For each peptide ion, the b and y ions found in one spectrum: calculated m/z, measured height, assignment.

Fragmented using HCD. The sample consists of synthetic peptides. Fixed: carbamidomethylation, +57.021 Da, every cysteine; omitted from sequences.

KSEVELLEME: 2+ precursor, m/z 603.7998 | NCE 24
1) 928.499 : 1000 <b8>
2) 279.101 : 750 <y2>
3) 148.060 : 529 <y1>
4) 799.456 : 345 <b7>
5) 1059.539 : 316 <b9>
6) 686.372 : 181 <b6>
7) 464.753 : 129 <b8^2>
8) 408.144 : 102 <y3>
9) 573.288 : 86 <b5>
10) 444.245 : 71 <b4>
11) 521.228 : 58 <y4>
12) 400.232 : 48 <b7^2>
13) 530.273 : 34 <b9^2>
14) 634.312 : 34 <y5>
15) 763.354 : 31 <y6>
16) 345.177 : 16 <b3>
17) 343.690 : 6 <b6^2>
18) 216.134 : 4 <b2>

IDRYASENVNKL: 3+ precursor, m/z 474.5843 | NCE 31
1) 706.352 : 1000 <b6>
2) 374.240 : 940 <y3>
3) 619.320 : 926 <b5>
4) 587.351 : 790 <y5>
5) 835.394 : 713 <b7>
6) 654.831 : 650 <y11^2>
7) 260.197 : 602 <y2>
8) 949.437 : 577 <b8>
9) 473.308 : 407 <y4>
10) 385.219 : 311 <b3>
11) 548.283 : 238 <b4>
12) 645.826 : 197 <b11^2>
13) 132.102 : 165 <y1>
14) 716.394 : 158 <y6>
15) 803.426 : 125 <y7>
16) 597.317 : 120 <y10^2>
17) 229.118 : 86 <b2>
18) 1162.549 : 69 <b10>
19) 310.164 : 66 <b5^2>
20) 353.680 : 61 <b6^2>
21) 475.222 : 51 <b8^2>
22) 418.201 : 45 <b7^2>
23) 1048.506 : 42 <b9>
24) 294.179 : 34 <y5^2>
25) 237.158 : 29 <y4^2>
26) 524.757 : 22 <b9^2>
27) 274.645 : 17 <b4^2>

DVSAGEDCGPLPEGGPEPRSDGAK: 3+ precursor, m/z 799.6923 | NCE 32
1) 648.813 : 1000 <y13^2>
2) 1296.618 : 708 <y13>
3) 215.103 : 403 <b2>
4) 1012.953 : 395 <y20^2>
5) 782.392 : 350 <y16^2>
6) 730.384 : 282 <y7>
7) 275.171 : 269 <y3>
8) 919.921 : 266 <y18^2>
9) 1070.522 : 252 <y11>
10) 862.407 : 250 <y17^2>
11) 753.881 : 216 <y15^2>
12) 302.135 : 177 <b3>
13) 535.765 : 166 <y11^2>
14) 1091.987 : 160 <y22^2>
15) 1048.471 : 107 <y21^2>
16) 956.480 : 99 <y9>
17) 600.286 : 83 <y12^2>
18) 1506.755 : 72 <y15>
19) 147.113 : 71 <y1>
20) 984.442 : 56 <y19^2>
21) 705.355 : 56 <y14^2>
22) 1199.565 : 56 <y12>
23) 1563.776 : 53 <y16>
24) 430.193 : 38 <b5>
25) 365.696 : 35 <y7^2>
26) 478.743 : 31 <y9^2>
27) 218.150 : 26 <y2>

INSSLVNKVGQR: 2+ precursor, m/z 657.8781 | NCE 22
1) 601.336 : 1000 <y11^2>
2) 544.315 : 917 <y10^2>
3) 701.405 : 708 <y6>
4) 800.474 : 579 <y7>
5) 360.199 : 482 <y3>
6) 1087.622 : 446 <y10>
7) 459.267 : 359 <y4>
8) 228.134 : 259 <b2>
9) 913.558 : 221 <y8>
10) 955.557 : 211 <b9>
11) 500.799 : 192 <y9^2>
12) 1000.590 : 177 <y9>
13) 587.362 : 146 <y5>
14) 402.198 : 144 <b4>
15) 175.119 : 128 <y1>
16) 315.166 : 122 <b3>
17) 614.351 : 109 <b6>
18) 515.282 : 106 <b5>
19) 856.489 : 97 <b8>
20) 457.283 : 74 <y8^2>
21) 1140.637 : 59 <b11>

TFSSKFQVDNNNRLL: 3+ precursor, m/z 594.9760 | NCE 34
1) 858.443 : 1000 <y7>
2) 743.416 : 836 <y6>
3) 1232.638 : 773 <y10>
4) 957.511 : 739 <y8>
5) 1085.570 : 628 <y9>
6) 249.123 : 562 <b2>
7) 767.902 : 497 <y13^2>
8) 629.373 : 355 <y5>
9) 680.870 : 259 <y11^2>
10) 841.436 : 258 <y14^2>
11) 515.330 : 242 <y4>
12) 132.102 : 191 <y1>
13) 826.409 : 144 <b7>
14) 826.413 : 144 <b14^2>
15) 401.287 : 113 <y3>
16) 724.386 : 112 <y12^2>
17) 245.186 : 84 <y2>
18) 698.351 : 62 <b6>
19) 1040.505 : 50 <b9>
20) 551.282 : 42 <b5>
21) 336.155 : 31 <b3>

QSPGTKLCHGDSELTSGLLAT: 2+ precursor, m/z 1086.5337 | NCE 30
1) 934.944 : 1000 <b18^2>
2) 878.402 : 961 <b17^2>
3) 1009.488 : 579 <b9>
4) 216.098 : 569 <b2>
5) 991.486 : 566 <b19^2>
6) 699.309 : 553 <b13^2>
7) 806.375 : 526 <b15^2>
8) 755.851 : 292 <b14^2>
9) 1022.504 : 286 <y20^2>
10) 930.462 : 277 <y18^2>
11) 1397.611 : 269 <b13>
12) 471.220 : 258 <b5>
13) 849.891 : 257 <b16^2>
14) 1510.695 : 231 <b14>
15) 1027.005 : 223 <b20^2>
16) 1181.537 : 205 <b11>

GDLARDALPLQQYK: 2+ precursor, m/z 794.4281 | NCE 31
1) 812.426 : 1000 <b8>
2) 708.404 : 514 <y12^2>
3) 776.430 : 505 <y6>
4) 1150.621 : 354 <b11>
5) 310.176 : 312 <y2>
6) 1022.563 : 309 <b10>
7) 1278.680 : 243 <b12>
8) 147.113 : 170 <y1>
9) 438.235 : 144 <y3>
10) 455.243 : 144 <b9^2>
11) 699.342 : 114 <b7>
12) 639.844 : 94 <b12^2>
13) 628.305 : 84 <b6>
14) 566.293 : 83 <y4>
15) 1441.743 : 78 <b13>
16) 575.814 : 76 <b11^2>
17) 721.375 : 50 <b13^2>
18) 960.551 : 40 <y8>
19) 1075.578 : 40 <y9>
20) 889.514 : 37 <y7>
21) 511.785 : 35 <b10^2>
22) 679.377 : 33 <y5>
23) 513.278 : 33 <b5>
24) 909.479 : 32 <b9>
25) 286.140 : 30 <b3>
26) 651.862 : 19 <y11^2>
27) 406.717 : 19 <b8^2>
28) 357.177 : 12 <b4>
29) 616.343 : 11 <y10^2>
30) 1231.679 : 6 <y10>
31) 1302.716 : 6 <y11>

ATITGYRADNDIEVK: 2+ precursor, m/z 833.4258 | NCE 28
1) 246.181 : 1000 <y2>
2) 1420.670 : 945 <b13>
3) 1178.544 : 875 <b11>
4) 147.113 : 598 <y1>
5) 488.308 : 428 <y4>
6) 589.775 : 375 <b11^2>
7) 1291.628 : 327 <b12>
8) 1519.739 : 311 <b14>
9) 375.224 : 264 <y3>
10) 949.474 : 258 <b9>
11) 710.839 : 213 <b13^2>
12) 717.378 : 155 <y6>
13) 646.318 : 106 <b12^2>
14) 747.383 : 97 <y13^2>
15) 1279.628 : 95 <y11>
16) 387.224 : 91 <b4>
17) 690.841 : 90 <y12^2>
18) 173.092 : 89 <b2>
19) 1222.606 : 84 <y10>
20) 1380.675 : 80 <y12>
21) 797.907 : 70 <y14^2>
22) 1063.517 : 57 <b10>
23) 763.410 : 57 <b7>
24) 903.442 : 47 <y8>
25) 760.373 : 42 <b14^2>
26) 1059.543 : 38 <y9>
27) 286.176 : 26 <b3>
28) 640.318 : 25 <y11^2>
29) 1493.759 : 16 <y13>